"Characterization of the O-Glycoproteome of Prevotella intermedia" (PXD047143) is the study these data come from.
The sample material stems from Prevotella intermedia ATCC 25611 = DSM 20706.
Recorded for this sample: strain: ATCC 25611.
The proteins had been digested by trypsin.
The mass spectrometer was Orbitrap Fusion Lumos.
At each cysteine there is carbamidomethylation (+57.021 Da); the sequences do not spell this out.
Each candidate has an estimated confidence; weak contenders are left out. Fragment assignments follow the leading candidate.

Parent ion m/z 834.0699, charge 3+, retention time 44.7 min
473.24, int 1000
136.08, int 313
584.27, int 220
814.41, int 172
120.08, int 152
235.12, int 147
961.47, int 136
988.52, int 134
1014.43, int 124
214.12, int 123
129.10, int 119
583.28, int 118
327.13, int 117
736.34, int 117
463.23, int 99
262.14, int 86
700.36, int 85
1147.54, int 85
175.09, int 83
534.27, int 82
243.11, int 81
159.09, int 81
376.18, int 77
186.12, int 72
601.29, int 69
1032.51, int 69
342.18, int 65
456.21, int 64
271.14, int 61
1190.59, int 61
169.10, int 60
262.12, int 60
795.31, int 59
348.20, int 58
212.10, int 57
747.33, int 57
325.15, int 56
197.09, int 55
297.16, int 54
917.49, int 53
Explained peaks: 473.24: y4 | 136.08: imm Y | 584.27: y5-NH3 | 814.41: y7 | 120.08: imm F | 235.12: internal PH | 961.47: y8 | 988.52: b10 | 214.12: b2 | 129.10: y1-H2O | 583.28: y5-H2O | 327.13: internal PND | 736.34: internal PHIDAW[Oxidation] | 463.23: internal PHID | 262.14: y2 | 700.36: y6 | 1147.54: y10 | 534.27: internal PHIDA | 243.11: internal NGA | 159.09: imm W | 376.18: y3 | 186.12: a2 | 601.29: y5 | 1032.51: y9 | 342.18: b4 | 456.21: y4-NH3 | 271.14: b3 | 1190.59: b11 | 262.12: internal FN | 348.20: internal LPH | 212.10: internal PN | 325.15: b4-NH3 | 197.09: b2-NH3 | 917.49: b9
Proposed sequence: VNGALPHIDAW[Oxidation]YDAFNVQPNDK
Match probability: 90%
Molecular formula: C113H162N30O35
Explained intensity: 91%
Cleavages seen: 15 of 21
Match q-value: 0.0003
Precursor neutral mass: 2499.188 Da
Residues whose order the peaks leave open: V1-N2, L5-D9, D21-K22